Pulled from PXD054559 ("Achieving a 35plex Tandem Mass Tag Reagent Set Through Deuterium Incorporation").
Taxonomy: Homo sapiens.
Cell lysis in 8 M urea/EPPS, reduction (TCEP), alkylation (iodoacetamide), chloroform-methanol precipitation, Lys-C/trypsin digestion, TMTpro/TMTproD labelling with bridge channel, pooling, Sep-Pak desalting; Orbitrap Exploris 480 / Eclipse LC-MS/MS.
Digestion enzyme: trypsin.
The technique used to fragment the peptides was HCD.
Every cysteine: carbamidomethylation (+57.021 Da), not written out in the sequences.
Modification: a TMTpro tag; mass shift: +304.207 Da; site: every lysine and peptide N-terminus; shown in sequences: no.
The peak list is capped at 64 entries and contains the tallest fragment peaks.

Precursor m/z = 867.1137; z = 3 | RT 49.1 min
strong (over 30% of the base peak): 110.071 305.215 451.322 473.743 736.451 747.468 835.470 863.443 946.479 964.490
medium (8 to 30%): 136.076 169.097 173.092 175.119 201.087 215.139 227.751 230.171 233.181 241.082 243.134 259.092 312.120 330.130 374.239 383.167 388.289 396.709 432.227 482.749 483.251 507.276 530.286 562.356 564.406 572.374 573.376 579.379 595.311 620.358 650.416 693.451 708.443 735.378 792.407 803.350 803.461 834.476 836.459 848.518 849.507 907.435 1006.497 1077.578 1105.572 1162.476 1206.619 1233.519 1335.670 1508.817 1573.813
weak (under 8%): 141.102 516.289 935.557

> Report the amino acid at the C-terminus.
Lysine (K).

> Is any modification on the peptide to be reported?
The answer is no.

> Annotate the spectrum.
451.322: y(1) | 579.379: y(2) | 650.416: y(3) | 747.468: y(4) | 374.239: y(4)++ | 848.518: y(5) | 935.557: y(6) | 507.276: b(2) | 620.358: b(3) | 735.378: b(4) | 792.407: b(5) | 863.443: b(6) | 964.490: b(7) | 1077.578: b(8) | 1206.619: b(9) | 1335.670: b(10) | 562.356: y(2)-NH3 | 946.479: b(7)-H2O | 141.102: int. PA-CO | 169.097: int. PA | 173.092: int. AT | 201.087: int. EA | 215.139: int. TL | 241.082: int. EE-H2O | 243.134: int. LE | 259.092: int. EE | 312.120: int. EEA-H2O | 330.130: int. EEA | 305.215: cleaved tag

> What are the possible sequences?
SDIDGATLEEAEESTPAQK (0.99)

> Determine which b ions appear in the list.
b2, b3, b4, b5, b6, b7, b8, b9 and b10.

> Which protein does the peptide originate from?
Teashirt homolog 3 (TSHZ3, Q63HK5), residues 872 to 890.

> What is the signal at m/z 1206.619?
The ion observed at m/z 1206.619 is b(9). It represents the first 9 residues (SDIDGATLE), charge 1+.